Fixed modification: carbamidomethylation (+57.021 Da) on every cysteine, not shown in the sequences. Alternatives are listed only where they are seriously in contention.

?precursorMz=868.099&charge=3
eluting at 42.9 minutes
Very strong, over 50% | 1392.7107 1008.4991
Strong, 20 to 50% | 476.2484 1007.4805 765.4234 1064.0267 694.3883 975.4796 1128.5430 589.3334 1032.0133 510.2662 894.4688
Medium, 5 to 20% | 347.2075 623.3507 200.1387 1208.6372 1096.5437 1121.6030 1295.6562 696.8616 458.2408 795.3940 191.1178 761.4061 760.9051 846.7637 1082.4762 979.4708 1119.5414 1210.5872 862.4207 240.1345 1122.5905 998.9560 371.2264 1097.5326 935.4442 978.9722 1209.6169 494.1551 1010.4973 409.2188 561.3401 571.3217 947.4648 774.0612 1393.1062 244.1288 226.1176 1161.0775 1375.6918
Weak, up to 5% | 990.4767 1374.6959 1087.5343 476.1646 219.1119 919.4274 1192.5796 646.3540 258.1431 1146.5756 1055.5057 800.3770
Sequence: FAKEIGSSM[Oxidation]DKPSSINEAAITSFR 99%
Modifications: oxidation on M9
Molecular formula: C112H180N30O39S
Calculated mass: 2601.2745 Da
Matched intensity: 90%
From protein: Phosphatidylserine decarboxylase (ASPBRDRAFT_49221, A0A1L9U396)
Peak assignments:
409.2188,y3
510.2662,y4
623.3507,y5
694.3883,y6
765.4234,y7
894.4688,y8
1008.4991,y9
1121.6030,y10
1208.6372,y11
1295.6562,y12
1392.7107,y13
696.8616,y13^2+
760.9051,y14^2+
935.4442,y17^2+
978.9722,y18^2+
1007.4805,y19^2+
1064.0267,y20^2+
1128.5430,y21^2+
1192.5796,y22^2+
795.3940,y22^3+
219.1119,b2
347.2075,b3
476.2484,b4
589.3334,b5
646.3540,b6
1082.4762,b10
1210.5872,b11
919.4274,b17^2+
990.4767,b19^2+
1097.5326,b21^2+
1374.6959,y13-H2O
1375.6918,y13-NH3
975.4796,y19-CH4SO^2+
998.9560,y19-NH3^2+
1055.5057,y20-NH3^2+
1096.5437,y21-CH4SO^2+
1119.5414,y21-H2O^2+
458.2408,b4-H2O
571.3217,b5-H2O
1146.5756,b11-CH4SO
191.1178,a2
561.3401,a5
846.7637,precursor-CH4SO^3+
862.4207,precursor-NH3^3+
200.1387,AK internal
240.1345,KE-H2O internal
244.1288,DK internal
258.1431,KE internal
371.2264,KEI internal
761.4061,y14^2+ isotope
979.4708,y18^2+ isotope

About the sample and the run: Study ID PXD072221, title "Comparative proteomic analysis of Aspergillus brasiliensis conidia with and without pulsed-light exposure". This one is from Aspergillus brasiliensis CBS 101740. The sample: strain: CBS 101740; material: conidia; treatment: pulsed light; dose: 1.24 J/cm2. Digestion protease: trypsin. The instrument was Q Exactive HF.